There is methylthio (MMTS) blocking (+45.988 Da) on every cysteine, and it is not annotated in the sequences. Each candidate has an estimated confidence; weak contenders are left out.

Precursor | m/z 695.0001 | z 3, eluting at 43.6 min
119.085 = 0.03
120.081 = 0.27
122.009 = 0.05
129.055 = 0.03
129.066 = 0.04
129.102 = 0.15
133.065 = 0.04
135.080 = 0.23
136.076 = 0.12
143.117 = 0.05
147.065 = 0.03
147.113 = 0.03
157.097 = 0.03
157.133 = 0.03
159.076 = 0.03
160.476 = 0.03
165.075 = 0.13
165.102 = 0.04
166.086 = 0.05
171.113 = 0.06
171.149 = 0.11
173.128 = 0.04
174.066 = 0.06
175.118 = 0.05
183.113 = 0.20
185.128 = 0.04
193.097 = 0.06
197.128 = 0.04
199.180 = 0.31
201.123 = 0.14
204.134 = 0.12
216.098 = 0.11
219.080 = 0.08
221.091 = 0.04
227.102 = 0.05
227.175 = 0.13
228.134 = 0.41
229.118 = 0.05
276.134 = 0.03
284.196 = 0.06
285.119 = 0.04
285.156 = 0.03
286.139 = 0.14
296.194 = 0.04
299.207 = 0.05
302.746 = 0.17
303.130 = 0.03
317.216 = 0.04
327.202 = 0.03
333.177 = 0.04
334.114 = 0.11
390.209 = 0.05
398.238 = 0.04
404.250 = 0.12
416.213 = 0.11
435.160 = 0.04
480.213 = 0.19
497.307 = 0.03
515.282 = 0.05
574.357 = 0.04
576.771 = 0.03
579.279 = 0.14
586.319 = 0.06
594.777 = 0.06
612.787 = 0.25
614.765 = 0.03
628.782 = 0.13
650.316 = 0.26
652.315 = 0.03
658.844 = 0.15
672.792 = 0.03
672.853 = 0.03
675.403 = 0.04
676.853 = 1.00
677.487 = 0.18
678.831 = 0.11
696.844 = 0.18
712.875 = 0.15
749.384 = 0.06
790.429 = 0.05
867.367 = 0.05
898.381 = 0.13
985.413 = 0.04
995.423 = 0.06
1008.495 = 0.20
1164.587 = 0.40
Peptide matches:
  GAVVGIDLGTTNSCVAVM(+15.99)EGK 0.99
Molecular formula: C85H147N23O31S3; Calculated monoisotopic mass: 2081.9795 Da; Intensity explained: 22%; Bonds covered: 13 of 20; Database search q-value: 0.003; Protein match: Stress-70 protein, mitochondrial (HSPA9, P38646); Position in protein: 53-73; Observed mass: 2081.978 Da; Stretches of unproven order: G1-A2, G5-I6, D7-N12
Peak identities:
ion	m/z
b3	228.134
y6	650.316
y4	480.213
y1-18	129.102
y5	579.279
y8	898.381
y2	204.134
y4-64	416.213
y7	749.384
y6-64	586.319
a4	299.207
y5-64	515.282
y3	333.177
y9	985.413
b2	129.066
y19^3	652.315
y1	147.113
b6	497.307
b4	327.202

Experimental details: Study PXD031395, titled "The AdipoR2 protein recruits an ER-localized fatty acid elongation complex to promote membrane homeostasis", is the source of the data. Species in the dataset: Caenorhabditis elegans and Homo sapiens. Sample conditions: strain: HEK293; material: cells; genotype: HA::AdipoR2 stable expression; extract: anti-HA immunoprecipitate; method: Q Exactive HF, HCD. Enzymatic digestion was performed using trypsin. Which fragmentation method? HCD.